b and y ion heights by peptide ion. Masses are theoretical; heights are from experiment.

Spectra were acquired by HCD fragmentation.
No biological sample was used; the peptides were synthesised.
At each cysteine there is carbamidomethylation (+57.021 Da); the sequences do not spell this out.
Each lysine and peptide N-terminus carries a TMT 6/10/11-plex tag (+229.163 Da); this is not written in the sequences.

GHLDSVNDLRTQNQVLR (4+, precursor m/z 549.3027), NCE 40
175.119[54] y1; 212.629[20] b2(2+); 269.171[4] b3(2+)
287.192[21] b1; 288.203[10] y2; 326.684[55] b4(2+)
370.200[18] b5(2+); 387.271[4] y3; 424.251[100] b2
446.244[1] b10(3+); 476.756[2] b7(2+); 507.794[4] y8(2+)
515.330[5] y4; 534.270[2] b8(2+); 537.335[7] b3
564.336[79] y9(2+); 621.849[7] y10(2+); 629.373[8] y5
652.362[15] b4; 678.871[26] y11(2+); 728.405[9] y12(2+)
739.394[8] b5; 757.432[7] y6; 771.921[22] y13(2+)
829.434[18] y14(2+); 838.462[2] b6; 858.479[19] y7
885.977[2] y15(2+)

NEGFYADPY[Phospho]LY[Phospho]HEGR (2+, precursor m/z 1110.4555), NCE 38
175.119[10] y1; 232.140[29] y2; 344.213[29] b1
361.183[13] y3; 473.256[34] b2; 498.242[18] y4
530.277[26] b3; 677.346[31] b4; 741.272[6] y5
840.409[25] b5; 854.356[5] y6; 911.446[14] b6
1026.473[100] b7; 1194.438[48] y8; 1309.465[1] y9
1366.555[2] b9; 1380.502[3] y10; 1543.565[2] y11

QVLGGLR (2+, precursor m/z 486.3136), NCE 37
175.119[98] y1; 288.203[3] y2; 345.224[1] y3
358.229[61] b1; 402.246[17] y4; 457.297[60] b2
515.330[23] y5; 570.381[32] b3; 614.398[38] y6
627.403[29] b4; 684.424[100] b5; 797.508[26] b6

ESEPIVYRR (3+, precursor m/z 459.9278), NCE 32
175.119[35] y1; 247.645[3] y3(2+); 297.180[8] y4(2+)
331.220[5] y2; 353.722[1] y5(2+); 359.213[9] b1
402.248[100] y6(2+); 446.245[21] b2; 466.769[1] y7(2+)
494.283[13] y3; 510.285[12] y8(2+); 575.287[94] b3
593.352[15] y4; 602.332[11] b8(2+); 672.340[6] b4
706.436[3] y5; 785.424[11] b5; 803.489[3] y6
884.493[3] b6; 1047.556[1] b7